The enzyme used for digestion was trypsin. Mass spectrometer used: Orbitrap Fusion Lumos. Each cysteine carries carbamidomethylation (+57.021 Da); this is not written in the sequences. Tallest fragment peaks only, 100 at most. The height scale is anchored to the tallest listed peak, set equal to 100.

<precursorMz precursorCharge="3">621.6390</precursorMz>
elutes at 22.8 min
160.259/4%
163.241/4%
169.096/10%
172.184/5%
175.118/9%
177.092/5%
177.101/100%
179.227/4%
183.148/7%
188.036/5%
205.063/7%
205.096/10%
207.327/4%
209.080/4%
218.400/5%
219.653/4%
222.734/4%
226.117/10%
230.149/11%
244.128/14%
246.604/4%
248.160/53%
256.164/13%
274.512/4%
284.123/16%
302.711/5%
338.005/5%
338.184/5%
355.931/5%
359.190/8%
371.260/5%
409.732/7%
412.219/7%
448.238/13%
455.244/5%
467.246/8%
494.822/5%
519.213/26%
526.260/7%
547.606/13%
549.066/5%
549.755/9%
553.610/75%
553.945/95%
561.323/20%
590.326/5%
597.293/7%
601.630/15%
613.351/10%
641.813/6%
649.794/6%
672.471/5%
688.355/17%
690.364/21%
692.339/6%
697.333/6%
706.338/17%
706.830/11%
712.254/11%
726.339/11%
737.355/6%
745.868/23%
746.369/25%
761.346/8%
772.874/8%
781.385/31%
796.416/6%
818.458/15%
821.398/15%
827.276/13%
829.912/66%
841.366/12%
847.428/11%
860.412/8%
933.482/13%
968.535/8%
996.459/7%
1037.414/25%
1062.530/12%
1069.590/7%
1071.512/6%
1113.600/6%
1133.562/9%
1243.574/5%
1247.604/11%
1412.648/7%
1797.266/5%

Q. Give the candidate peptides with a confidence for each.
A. GFPADKNAEDKELAETK
Conf.: near certain, 99%

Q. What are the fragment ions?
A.
* 177.101 = a2
* 553.945 = y15^3 isotope
* 553.610 = y15^3
* 829.912 = y15^2
* 248.160 = y2
* 781.385 = y14^2
* 746.369 = y13^2 isotope
* 745.868 = y13^2
* 690.364 = y6
* 561.323 = y5
* 688.355 = y12^2
* 284.123 = int(PAD)
* 818.458 = y7
* 821.398 = y15-NH3^2
* 244.128 = int(DK)
* 933.482 = y8
* 448.238 = y4
* 1062.530 = y9
* 230.149 = y2-H2O
* 1247.604 = y11
* 169.096 = int(PA)
* 205.096 = b2
* 1133.562 = y10
* 772.874 = y14-NH3^2
* 359.190 = y3-H2O
* 467.246 = y8^2
* 412.219 = int(PADK)
* 526.260 = int(PADKN)
* 597.293 = int(PADKNA)
* 409.732 = y7^2
* 737.355 = y13-NH3^2